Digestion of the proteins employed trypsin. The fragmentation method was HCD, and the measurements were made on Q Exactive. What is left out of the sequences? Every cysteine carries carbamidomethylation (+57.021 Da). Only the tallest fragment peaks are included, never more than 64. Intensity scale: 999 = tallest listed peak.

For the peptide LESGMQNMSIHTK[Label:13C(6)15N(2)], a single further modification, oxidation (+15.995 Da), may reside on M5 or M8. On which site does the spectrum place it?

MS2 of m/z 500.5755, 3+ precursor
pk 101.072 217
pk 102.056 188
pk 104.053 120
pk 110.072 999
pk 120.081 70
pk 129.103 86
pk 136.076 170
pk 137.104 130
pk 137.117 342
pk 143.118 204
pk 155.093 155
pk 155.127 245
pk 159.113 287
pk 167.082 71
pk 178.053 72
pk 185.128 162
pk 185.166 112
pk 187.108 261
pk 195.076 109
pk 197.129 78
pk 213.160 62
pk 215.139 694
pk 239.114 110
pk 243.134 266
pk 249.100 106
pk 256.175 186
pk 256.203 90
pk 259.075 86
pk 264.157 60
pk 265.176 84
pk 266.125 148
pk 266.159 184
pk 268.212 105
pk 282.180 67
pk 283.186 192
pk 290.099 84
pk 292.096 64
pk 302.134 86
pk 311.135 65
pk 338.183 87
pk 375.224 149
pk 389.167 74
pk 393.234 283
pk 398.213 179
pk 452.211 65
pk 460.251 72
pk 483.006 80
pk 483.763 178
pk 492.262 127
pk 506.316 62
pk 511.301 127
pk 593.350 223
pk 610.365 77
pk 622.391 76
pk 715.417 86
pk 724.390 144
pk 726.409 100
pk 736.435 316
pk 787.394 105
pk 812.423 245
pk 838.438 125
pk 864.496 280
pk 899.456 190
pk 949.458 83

What is seen for y6 at 724.390 and y7 at 838.438 fits M5 and does not fit M8. Result: site M5, LESGM[Oxidation]QNMSIHTK[Label:13C(6)15N(2)].

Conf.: almost certain, 99%
Annotation: 101.07: Imm-Q; 102.06: Imm-E; 104.05: Imm-M; 110.07: Imm-H; 137.12: y1-H2O; 155.13: y1; 215.14: a2; 243.13: b2; 256.18: y2; 292.10: internal-SGM[Oxidation]; 338.18: internal-SIH; 375.22: y3-H2O; 393.23: y3; 506.32: y4; 593.35: y5; 724.39: y6; 838.44: y7; 949.46: y8-NH3